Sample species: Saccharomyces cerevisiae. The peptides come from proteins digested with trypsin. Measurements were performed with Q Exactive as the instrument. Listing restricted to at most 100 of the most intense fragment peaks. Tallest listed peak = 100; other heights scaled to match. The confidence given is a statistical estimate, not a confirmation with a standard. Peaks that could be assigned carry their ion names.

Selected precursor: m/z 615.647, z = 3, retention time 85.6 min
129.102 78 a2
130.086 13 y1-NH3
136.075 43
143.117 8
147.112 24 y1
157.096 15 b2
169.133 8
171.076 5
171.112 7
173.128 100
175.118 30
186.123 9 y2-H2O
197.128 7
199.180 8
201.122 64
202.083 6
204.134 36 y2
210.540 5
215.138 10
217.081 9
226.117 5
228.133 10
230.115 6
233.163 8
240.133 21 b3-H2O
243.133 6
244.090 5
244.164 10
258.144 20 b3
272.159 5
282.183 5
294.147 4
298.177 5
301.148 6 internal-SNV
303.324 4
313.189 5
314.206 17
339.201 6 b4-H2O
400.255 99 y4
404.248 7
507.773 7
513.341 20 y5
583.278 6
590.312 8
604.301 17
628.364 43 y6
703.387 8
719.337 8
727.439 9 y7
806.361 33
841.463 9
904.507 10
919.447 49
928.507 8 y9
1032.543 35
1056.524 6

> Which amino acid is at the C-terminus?
Lysine, written K.

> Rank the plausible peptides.
GVTVTDESGASNVDIPVGK
Confidence: 99%

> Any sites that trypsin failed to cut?
No, none.